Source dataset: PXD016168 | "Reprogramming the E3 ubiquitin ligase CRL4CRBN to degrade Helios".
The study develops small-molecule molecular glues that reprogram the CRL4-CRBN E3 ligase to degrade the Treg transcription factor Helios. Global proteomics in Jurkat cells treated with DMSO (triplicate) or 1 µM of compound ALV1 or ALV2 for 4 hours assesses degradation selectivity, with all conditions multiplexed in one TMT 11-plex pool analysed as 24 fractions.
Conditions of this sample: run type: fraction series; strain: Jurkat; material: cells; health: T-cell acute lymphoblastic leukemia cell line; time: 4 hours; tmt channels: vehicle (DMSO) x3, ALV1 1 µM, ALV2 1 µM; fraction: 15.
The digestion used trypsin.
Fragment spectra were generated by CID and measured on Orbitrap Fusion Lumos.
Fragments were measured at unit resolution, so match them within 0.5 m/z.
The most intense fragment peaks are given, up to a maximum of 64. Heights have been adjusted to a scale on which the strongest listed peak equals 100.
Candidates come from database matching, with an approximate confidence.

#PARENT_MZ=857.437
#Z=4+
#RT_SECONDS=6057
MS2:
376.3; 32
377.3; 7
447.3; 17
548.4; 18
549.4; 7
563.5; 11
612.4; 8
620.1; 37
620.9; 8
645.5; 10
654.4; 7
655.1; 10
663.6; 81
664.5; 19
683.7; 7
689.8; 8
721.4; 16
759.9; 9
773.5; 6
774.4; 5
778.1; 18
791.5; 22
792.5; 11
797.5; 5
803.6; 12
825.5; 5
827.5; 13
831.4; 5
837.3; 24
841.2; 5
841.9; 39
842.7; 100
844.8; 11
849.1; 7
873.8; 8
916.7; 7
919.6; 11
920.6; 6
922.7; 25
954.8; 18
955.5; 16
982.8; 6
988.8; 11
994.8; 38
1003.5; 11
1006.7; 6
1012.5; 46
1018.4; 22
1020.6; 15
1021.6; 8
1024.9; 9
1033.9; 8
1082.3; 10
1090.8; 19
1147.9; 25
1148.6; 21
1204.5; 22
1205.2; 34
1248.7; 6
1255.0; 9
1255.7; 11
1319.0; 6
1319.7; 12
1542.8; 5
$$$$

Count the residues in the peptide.
It has 28 residues.

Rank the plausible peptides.
[TMT6plex]-TSNHVGNGEISPMEPQGTLDITQQDTAK[TMT6plex]
ID confidence: 0.99

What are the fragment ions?
  376.3 y1
  447.3 y2
  548.4 y3
  791.5 y5
  919.6 y6
  1020.6 y7
  1248.7 y9
  825.5 b6
  563.5 b9²⁺
  620.1 b10²⁺
  841.9 b14²⁺
  954.8 b16²⁺
  1033.9 b18²⁺
  1147.9 b20²⁺
  1204.5 b21²⁺
  1255.0 b22²⁺
  1319.0 b23²⁺
  645.5 y4-H2O
  773.5 y5-H2O
  797.5 a6
  663.6 y4 or b11²⁺
  377.3 y1 13C
  549.4 y3 13C
  792.5 y5 13C
  920.6 y6 13C
  1021.6 y7 13C

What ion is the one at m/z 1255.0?
Assignment for m/z 1255.0: b22²⁺, i.e. the first 22 residues (TSNHVGNGEISPMEPQGTLDIT), charge 2+.

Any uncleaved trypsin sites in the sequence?
Zero.

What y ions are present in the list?
y1, y2, y3, y5, y6, y7 and y9.